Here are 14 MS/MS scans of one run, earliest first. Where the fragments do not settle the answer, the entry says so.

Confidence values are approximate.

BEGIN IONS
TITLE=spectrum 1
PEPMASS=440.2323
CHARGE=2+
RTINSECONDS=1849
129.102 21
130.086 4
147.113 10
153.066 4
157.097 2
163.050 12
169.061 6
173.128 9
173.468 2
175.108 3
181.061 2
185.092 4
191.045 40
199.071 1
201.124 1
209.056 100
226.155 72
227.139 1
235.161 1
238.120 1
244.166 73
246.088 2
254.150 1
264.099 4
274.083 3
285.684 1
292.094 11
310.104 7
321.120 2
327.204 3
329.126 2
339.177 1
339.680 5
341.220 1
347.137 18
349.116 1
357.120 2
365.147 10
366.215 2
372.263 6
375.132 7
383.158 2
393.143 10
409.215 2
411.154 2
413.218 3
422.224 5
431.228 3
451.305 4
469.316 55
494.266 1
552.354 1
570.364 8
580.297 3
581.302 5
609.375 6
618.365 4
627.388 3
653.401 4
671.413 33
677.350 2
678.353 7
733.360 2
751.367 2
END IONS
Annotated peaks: 147.113 -> y1 +K, 244.166 -> y2 +P, 372.263 -> y3 +K, 469.316 -> y4 +P, 235.161 -> y4 2+, 570.364 -> y5 +T, 285.684 -> y5 2+, 671.413 -> y6 +T, 209.056 -> b2 +E[Cation:Na]G, 310.104 -> b3 +T, 411.154 -> b4 +T, 733.360 -> b7 +PKP, 129.102 -> y1-H2O, 130.086 -> y1-NH3, 226.155 -> y2-H2O, 227.139 -> y2-NH3, 451.305 -> y4-H2O, 552.354 -> y5-H2O, 653.401 -> y6-H2O, 327.204 -> y6-H2O 2+, 191.045 -> b2-H2O, 292.094 -> b3-H2O, 393.143 -> b4-H2O, 181.061 -> a2, 383.158 -> a4, 431.228 -> parent-H2O 2+
Shortlist:
  EGTTPKPK + a sodium ion in place of a proton (+21.982 Da) (site open) | 90%
Protein: Large ribosomal subunit protein eL37 (RPL37, P61927); Location: 80-87

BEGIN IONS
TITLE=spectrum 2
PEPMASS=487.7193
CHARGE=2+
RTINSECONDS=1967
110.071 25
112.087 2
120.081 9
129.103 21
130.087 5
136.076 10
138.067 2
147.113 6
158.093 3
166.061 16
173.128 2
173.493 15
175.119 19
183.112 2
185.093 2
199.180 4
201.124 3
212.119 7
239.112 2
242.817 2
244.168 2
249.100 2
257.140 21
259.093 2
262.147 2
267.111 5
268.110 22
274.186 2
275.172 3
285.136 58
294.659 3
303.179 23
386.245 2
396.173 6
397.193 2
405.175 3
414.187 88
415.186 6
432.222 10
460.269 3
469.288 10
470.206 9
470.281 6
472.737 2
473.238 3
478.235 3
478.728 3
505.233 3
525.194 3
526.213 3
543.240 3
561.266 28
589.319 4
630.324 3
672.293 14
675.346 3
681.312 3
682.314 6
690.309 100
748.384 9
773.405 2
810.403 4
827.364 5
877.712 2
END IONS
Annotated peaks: 175.119 -> y1 +R, 303.179 -> y2 +Q, 432.222 -> y3 +E, 561.266 -> y4 +E, 690.309 -> y5 +E, 827.364 -> y6 +H, 414.187 -> y6 2+, 285.136 -> b2 +FH, 158.093 -> y1-NH3, 672.293 -> y5-H2O, 396.173 -> b3-H2O, 257.140 -> a2, 249.100 -> int HE-H2O, 259.093 -> int EE, 267.111 -> int HE, 525.194 -> int HEEE, 110.071 -> immonium H, 112.087 -> immonium R-NH3, 120.081 -> immonium F
Shortlist:
  FHEEEQR | 99%
Formula: C41H59N13O15; Bond coverage: 6 of 6

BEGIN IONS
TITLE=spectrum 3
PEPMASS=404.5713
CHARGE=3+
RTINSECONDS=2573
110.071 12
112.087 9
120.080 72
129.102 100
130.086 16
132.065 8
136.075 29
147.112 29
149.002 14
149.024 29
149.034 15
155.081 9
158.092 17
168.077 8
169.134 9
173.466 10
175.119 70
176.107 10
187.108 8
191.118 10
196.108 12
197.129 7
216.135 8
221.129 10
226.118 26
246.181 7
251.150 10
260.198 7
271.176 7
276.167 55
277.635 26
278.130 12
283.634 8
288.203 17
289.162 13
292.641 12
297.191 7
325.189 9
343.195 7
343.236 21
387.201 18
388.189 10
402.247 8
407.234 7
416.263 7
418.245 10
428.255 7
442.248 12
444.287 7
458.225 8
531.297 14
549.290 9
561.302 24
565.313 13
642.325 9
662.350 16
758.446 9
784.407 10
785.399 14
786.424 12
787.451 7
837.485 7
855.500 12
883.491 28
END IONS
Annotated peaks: 147.112 -> y1 +K, 246.181 -> y2 +V, 343.236 -> y3 +P, 444.287 -> y4 +T, 758.446 -> y8, 855.500 -> y9 +P, 428.255 -> y9 2+, 129.102 -> y1-H2O, 130.086 -> y1-NH3, 837.485 -> y9-H2O, 565.313 -> b6-NH3
Shortlist:
  [Formyl]-ISKPGAVSTPVK | 30%
  ISKPGAVS[Formyl]TPVK | 5%
The peaks do not settle the modification site.

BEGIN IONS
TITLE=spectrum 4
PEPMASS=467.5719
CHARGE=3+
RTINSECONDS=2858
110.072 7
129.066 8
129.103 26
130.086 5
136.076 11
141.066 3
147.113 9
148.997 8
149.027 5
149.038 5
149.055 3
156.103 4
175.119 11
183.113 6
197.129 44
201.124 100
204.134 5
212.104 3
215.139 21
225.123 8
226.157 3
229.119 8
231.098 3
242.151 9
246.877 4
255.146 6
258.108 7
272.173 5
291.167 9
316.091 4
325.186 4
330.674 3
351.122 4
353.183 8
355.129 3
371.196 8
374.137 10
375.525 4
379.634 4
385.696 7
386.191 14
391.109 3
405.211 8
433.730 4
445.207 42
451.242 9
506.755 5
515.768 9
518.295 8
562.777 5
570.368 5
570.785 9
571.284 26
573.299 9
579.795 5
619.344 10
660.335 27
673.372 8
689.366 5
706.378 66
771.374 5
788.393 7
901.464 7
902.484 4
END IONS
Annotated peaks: no assignments
Shortlist: no confident match

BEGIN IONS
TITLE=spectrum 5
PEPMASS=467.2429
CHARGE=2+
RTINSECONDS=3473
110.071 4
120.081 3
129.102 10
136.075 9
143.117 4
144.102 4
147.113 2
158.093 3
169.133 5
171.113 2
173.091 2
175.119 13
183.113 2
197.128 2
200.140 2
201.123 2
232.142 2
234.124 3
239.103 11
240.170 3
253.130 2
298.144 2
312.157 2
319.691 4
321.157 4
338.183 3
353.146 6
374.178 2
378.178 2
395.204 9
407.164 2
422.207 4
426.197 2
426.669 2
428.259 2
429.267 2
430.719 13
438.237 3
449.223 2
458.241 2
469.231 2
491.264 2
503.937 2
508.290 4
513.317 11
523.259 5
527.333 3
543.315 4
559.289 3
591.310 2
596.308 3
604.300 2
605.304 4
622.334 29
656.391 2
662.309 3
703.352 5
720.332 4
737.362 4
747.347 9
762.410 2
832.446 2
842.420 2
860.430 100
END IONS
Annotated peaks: 175.119 -> y1 +R, 338.183 -> y2 +Y, 395.204 -> y3 +G, 508.290 -> y4 +L, 622.334 -> y5 +N, 737.362 -> y6 +D, 197.128 -> b2 +T[Dehydrated]L, 312.157 -> b3 +D, 426.197 -> b4 +N, 596.308 -> b6 +LG, 158.093 -> y1-NH3, 321.157 -> y2-NH3, 378.178 -> y3-NH3, 491.264 -> y4-NH3, 605.304 -> y5-NH3, 720.332 -> y6-NH3, 832.446 -> y7-H2O, 169.133 -> a2, 458.241 -> parent-H2O 2+, 136.075 -> immonium Y
Shortlist:
  T[Dehydrated]LDNLGYR | 85%
Formula: C41H64N12O13; Bond coverage: 6 of 7; Protein: Gamma-adducin (ADD3, Q9UEY8); Location: 377-384

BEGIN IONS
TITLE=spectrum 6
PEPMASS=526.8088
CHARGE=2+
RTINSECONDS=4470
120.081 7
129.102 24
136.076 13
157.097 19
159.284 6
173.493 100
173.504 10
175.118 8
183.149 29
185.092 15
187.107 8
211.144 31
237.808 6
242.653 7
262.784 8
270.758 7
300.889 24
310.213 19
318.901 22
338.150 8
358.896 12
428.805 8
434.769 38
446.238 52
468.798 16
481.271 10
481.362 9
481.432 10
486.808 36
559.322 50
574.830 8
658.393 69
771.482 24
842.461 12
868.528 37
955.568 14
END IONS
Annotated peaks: 175.118 -> y1 +R, 446.238 -> y4 +PSS, 559.322 -> y5 +L, 658.393 -> y6 +V, 771.482 -> y7 +L, 868.528 -> y8 +P, 434.769 -> y8 2+, 955.568 -> y9 +S, 185.092 -> b2 +PS, 157.097 -> a2, 183.149 -> int PL-CO, 211.144 -> int PL, 310.213 -> int PLV
Shortlist:
  PSPLVLPSSR | 99%
Formula: C47H81N13O14; Bond coverage: 7 of 9; Protein: USP6 N-terminal-like protein (USP6NL, Q92738); Location: 688-697

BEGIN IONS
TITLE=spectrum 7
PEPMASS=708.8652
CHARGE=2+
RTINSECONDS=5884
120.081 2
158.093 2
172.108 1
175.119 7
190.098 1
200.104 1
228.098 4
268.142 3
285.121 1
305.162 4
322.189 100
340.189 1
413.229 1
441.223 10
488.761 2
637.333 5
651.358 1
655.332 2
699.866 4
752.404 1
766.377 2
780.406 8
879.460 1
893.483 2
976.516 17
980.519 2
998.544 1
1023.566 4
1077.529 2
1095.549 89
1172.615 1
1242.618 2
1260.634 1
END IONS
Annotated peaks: 175.119 -> y1 +R, 322.189 -> y2 +F, 637.333 -> y5 +LSD, 766.377 -> y6 +E, 879.460 -> y7 +L, 976.516 -> y8 +P, 488.761 -> y8 2+, 228.098 -> b3 +[Formyl]-GAA, 285.121 -> b4 +G, 441.223 -> b5 +R, 651.358 -> b7 +PL, 780.406 -> b8 +E, 893.483 -> b9 +L, 980.519 -> b10 +S, 1095.549 -> b11 +D, 1242.618 -> b12 +F, 158.093 -> y1-NH3, 305.162 -> y2-NH3, 1172.615 -> y10-NH3, 1077.529 -> b11-H2O, 200.104 -> a3, 413.229 -> a5, 752.404 -> a8, 699.866 -> parent-H2O 2+, 340.189 -> int PLE, 655.332 -> int PLELSD, 120.081 -> immonium F
Shortlist:
  [Formyl]-GAAGRPLELSDFR | 80%

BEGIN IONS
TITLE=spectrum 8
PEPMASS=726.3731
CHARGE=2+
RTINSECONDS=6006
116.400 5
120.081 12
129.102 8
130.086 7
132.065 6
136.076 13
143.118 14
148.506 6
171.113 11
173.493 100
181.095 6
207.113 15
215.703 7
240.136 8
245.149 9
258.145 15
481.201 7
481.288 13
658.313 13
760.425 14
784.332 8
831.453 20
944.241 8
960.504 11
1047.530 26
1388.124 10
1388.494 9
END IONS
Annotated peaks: 760.425 -> y7, 831.453 -> y8 +A, 960.504 -> y9 +E, 1047.530 -> y10 +S, 171.113 -> b2 +GL, 258.145 -> b3 +S, 129.102 -> y1-H2O, 130.086 -> y1-NH3, 240.136 -> b3-H2O, 143.118 -> a2, 120.081 -> immonium F
Shortlist:
  GLSFSEATAS[Formyl]NLVK | 30%
  GLSFSEAT[Formyl]ASNLVK | 10%
The peaks do not settle the modification site.

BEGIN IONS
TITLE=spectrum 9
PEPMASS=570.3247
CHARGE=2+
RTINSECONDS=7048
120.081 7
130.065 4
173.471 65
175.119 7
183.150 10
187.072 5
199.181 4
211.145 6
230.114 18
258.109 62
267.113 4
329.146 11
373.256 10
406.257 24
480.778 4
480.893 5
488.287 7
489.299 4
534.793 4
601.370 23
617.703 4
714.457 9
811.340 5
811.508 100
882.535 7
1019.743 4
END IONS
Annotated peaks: 175.119 -> y1 +R, 373.256 -> y3 +VV, 488.287 -> y4 +D, 601.370 -> y5 +I, 714.457 -> y6 +I, 811.508 -> y7 +P, 406.257 -> y7 2+, 882.535 -> y8 +A, 187.072 -> b2 +[Formyl]-TG, 258.109 -> b3 +A, 329.146 -> b4 +A, 230.114 -> a3, 183.150 -> int PI-CO, 211.145 -> int PI
Shortlist:
  [Formyl]-TGAAPIIDVVR | 80%
  T[Formyl]GAAPIIDVVR | 5%
The peaks do not settle the modification site.
Protein: Large ribosomal subunit protein uL15 (RPL27A, P46776); Location: 95-105

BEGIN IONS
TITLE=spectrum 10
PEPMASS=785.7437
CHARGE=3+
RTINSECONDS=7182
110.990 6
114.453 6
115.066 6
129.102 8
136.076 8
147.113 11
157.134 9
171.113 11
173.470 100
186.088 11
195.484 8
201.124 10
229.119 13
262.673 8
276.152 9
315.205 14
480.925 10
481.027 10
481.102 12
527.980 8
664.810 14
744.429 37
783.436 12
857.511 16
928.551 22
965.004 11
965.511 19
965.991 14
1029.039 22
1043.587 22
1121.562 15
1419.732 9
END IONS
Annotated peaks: 147.113 -> y1 +K, 744.429 -> y7, 857.511 -> y8 +L, 928.551 -> y9 +A, 965.004 -> y19 2+, 1029.039 -> y21 2+ +GA, 1121.562 -> y23 2+ +GQ, 171.113 -> b2 +IG, 129.102 -> y1-H2O, 965.511 -> y19 2+ iso1
Shortlist:
  IGQGASGTVFTATDVALGQEVAIK + a sodium ion in place of a proton (+21.982 Da) (site open) | 40%

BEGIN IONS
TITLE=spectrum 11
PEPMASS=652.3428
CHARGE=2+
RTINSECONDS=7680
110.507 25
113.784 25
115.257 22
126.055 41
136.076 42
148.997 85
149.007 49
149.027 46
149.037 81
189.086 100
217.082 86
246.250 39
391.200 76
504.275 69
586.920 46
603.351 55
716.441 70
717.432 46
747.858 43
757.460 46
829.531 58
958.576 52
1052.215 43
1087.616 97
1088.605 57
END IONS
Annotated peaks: 391.200 -> y3 +FN[Ammonia-loss]K, 504.275 -> y4 +I, 603.351 -> y5 +V, 716.441 -> y6 +L, 829.531 -> y7 +L, 958.576 -> y8 +E, 1087.616 -> y9 +E, 217.082 -> b2 +SE, 189.086 -> a2
Shortlist:
  SEEELLVIFN[Ammonia-loss]K | 75%

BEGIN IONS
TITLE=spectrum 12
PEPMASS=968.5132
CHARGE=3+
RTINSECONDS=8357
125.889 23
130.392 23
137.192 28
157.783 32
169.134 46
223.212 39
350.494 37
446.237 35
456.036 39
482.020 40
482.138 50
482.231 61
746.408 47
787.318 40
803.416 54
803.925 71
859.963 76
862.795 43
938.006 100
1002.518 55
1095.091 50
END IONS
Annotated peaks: 803.416 -> y14 2+, 859.963 -> y15 2+ +L, 938.006 -> y17 2+ +GV, 1095.091 -> y20 2+ +NSL
Shortlist:
  GFNPVTVNSLGVLN[Deamidated]GAQLFSLNKDELR | 30%
  GFNPVTVNSLGVLNGAQLFSLN[Deamidated]KDELR | 25%
The peaks do not settle the modification site.

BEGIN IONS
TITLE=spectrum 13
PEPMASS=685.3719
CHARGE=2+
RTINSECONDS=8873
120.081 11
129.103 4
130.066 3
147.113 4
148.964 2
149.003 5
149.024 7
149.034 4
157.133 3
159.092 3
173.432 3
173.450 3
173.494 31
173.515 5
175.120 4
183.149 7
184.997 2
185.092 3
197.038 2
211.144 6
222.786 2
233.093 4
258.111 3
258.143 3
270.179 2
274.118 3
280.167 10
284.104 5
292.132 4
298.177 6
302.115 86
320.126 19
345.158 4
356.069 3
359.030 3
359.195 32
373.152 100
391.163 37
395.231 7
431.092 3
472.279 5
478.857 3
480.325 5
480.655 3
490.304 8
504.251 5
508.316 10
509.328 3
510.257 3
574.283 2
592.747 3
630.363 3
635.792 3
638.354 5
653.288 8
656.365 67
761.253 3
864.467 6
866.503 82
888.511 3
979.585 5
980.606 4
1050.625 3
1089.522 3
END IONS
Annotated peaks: 147.113 -> y1 +K, 359.195 -> y3 +PD, 472.279 -> y4 +L, 656.365 -> y6 +PS, 866.503 -> y8 +PI, 979.585 -> y9 +I, 1050.625 -> y10 +A, 233.093 -> b2 +[Formyl]-FG, 320.126 -> b3 +S, 391.163 -> b4 +A, 504.251 -> b5 +I, 129.103 -> y1-H2O, 638.354 -> y6-H2O, 302.115 -> b3-H2O, 373.152 -> b4-H2O, 292.132 -> a3, 183.149 -> int IP-CO, 185.092 -> int PS, 211.144 -> int IP, 280.167 -> int IPS-H2O, 298.177 -> int IPS, 395.231 -> int PIPS, 508.316 -> int PIPSL, 510.257 -> int PSLPD, 120.081 -> immonium F
Shortlist:
  [Formyl]-FGSAIPIPSLPDK | 90%
Formula: C64H100N14O19; Bond coverage: 8 of 12; Protein: Sorting nexin-9 (SNX9, Q9Y5X1); Location: 301-313

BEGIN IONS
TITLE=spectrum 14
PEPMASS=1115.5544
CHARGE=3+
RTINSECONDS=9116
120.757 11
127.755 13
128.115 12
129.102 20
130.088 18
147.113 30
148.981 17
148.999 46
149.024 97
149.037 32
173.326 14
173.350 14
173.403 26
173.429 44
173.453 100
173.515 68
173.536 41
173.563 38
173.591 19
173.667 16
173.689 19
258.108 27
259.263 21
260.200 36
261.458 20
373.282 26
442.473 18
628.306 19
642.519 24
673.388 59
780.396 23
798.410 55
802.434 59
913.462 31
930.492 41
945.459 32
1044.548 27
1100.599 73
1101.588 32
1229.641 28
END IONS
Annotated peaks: 147.113 -> y1 +K, 260.200 -> y2 +L, 373.282 -> y3 +I, 673.388 -> y6 +GDQ, 802.434 -> y7 +E, 930.492 -> y8 +Q, 1100.599 -> y10 +GL, 1229.641 -> y11 +E, 628.306 -> b7, 798.410 -> b9 +GI, 945.459 -> b10 +F, 1044.548 -> b11 +V, 129.102 -> y1-H2O, 130.088 -> y1-NH3, 913.462 -> y8-NH3, 780.396 -> b9-H2O, 258.108 -> int QE
Shortlist:
  LAGGN[Deamidated]DVGIFVAGIQEGTSAEQEGLQEGDQILK | 80%

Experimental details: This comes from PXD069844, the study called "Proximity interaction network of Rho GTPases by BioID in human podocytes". Sample organism: Homo sapiens. Sample details: material: immortalized podocytes, streptavidin pulldown; treatment: BioID bait Rac1; genotype: nucleotide-free mutant. Protease for the digest: trypsin. Run on Orbitrap Fusion.